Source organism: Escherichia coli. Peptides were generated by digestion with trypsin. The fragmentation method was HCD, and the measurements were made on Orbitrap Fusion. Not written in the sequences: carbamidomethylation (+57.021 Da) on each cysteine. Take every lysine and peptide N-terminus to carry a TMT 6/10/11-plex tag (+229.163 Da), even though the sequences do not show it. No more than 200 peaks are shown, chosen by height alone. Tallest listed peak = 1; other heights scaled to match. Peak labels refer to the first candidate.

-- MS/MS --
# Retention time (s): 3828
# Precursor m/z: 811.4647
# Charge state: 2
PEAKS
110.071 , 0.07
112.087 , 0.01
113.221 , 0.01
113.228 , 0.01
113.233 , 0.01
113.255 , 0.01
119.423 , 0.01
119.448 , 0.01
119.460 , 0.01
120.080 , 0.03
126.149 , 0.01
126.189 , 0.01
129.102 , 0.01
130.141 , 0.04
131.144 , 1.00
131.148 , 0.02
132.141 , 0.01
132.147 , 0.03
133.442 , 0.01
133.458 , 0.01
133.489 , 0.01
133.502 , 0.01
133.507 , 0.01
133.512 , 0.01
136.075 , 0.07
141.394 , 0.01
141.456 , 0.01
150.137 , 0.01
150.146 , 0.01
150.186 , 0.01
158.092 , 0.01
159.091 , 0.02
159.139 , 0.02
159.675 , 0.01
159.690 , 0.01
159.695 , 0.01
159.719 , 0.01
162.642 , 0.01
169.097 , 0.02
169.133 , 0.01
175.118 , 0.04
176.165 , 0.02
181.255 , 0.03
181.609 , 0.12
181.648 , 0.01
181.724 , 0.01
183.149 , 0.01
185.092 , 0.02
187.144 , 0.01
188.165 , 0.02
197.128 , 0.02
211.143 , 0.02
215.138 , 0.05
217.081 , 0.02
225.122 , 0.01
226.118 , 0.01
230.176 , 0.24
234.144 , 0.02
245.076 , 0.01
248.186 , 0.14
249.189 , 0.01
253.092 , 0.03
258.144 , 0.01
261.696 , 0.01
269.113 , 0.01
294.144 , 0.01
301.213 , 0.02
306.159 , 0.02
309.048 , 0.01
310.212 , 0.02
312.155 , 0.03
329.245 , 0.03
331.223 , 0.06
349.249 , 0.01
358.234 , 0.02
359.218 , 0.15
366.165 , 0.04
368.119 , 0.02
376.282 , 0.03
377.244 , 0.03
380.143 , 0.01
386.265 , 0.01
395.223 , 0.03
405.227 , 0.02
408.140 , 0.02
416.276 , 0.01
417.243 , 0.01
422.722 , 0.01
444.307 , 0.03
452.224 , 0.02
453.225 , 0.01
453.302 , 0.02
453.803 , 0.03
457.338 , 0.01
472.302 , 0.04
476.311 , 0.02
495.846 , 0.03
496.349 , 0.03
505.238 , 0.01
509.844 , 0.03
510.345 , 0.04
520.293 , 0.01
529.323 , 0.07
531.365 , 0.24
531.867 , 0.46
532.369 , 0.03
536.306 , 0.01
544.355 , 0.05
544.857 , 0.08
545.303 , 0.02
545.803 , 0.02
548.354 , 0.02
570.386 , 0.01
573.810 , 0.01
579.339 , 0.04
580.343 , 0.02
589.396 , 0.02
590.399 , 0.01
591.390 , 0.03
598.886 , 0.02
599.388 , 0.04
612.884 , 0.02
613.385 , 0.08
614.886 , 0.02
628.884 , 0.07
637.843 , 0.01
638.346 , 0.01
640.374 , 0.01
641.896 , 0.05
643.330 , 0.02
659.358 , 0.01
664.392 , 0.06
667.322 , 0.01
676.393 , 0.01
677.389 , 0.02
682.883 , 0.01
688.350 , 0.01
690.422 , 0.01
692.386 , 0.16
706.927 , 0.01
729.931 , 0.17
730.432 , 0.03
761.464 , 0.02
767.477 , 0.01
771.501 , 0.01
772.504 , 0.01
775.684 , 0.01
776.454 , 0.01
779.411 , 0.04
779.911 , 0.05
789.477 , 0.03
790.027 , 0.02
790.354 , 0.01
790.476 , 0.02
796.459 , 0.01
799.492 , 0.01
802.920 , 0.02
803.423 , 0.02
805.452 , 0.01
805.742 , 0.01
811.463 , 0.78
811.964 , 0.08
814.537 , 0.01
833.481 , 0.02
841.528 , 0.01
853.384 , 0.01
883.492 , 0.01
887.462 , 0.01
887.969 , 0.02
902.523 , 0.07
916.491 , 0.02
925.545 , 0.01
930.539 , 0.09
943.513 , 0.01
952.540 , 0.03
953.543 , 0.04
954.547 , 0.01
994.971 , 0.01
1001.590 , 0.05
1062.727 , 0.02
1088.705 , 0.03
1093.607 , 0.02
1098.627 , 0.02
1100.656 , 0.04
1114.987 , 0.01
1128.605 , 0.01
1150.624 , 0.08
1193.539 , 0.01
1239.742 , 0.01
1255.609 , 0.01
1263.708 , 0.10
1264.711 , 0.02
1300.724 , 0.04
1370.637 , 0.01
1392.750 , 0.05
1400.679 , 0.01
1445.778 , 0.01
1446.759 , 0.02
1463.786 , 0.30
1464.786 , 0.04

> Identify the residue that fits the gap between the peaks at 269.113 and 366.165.
The difference is 97.052, which corresponds to proline (P), residue mass 97.053.

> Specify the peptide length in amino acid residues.
The peptide has 12 residues.

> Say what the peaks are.
m/z 269.113: y(2) +SY
m/z 366.165: y(3) +P
m/z 833.481: y(7)
m/z 417.243: y(7)^2+
m/z 930.539: y(8) +P
m/z 1093.607: y(9) +Y
m/z 1150.624: y(10) +G
m/z 1263.708: y(11) +I
m/z 359.218: b(1) +E
m/z 472.302: b(2) +I
m/z 529.323: b(3) +G
m/z 692.386: b(4) +Y
m/z 902.523: b(6) +PL
m/z 1001.590: b(7) +V
m/z 1100.656: b(8) +V
m/z 628.884: b(9)^2+ +R
m/z 505.238: y(4)-17
m/z 1239.742: b(9)-17
m/z 331.223: a(1)
m/z 444.307: a(2)
m/z 664.392: a(4)
m/z 811.463: precursor^2+
m/z 310.212: int. PLV
m/z 112.087: imm R-17
m/z 136.075: imm Y
m/z 130.141: tag reporter
m/z 131.144: tag reporter
m/z 131.148: tag reporter
m/z 132.147: tag reporter isotope
m/z 811.964: precursor^2+ isotope
m/z 1264.711: y(11) isotope

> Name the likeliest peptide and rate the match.
EIGYPLVVRPSY (confidence 99%)

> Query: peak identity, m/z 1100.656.
That peak, m/z 1100.656, is b(8): the first 8 residues (EIGYPLVV), charge 1+.

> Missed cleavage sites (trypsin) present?
No, none.

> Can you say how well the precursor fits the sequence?
The calculated m/z equals 811.4612; accordingly, the error equals +4.3 ppm.

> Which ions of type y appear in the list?
y2, y3, y7, y8, y9, y10 and y11.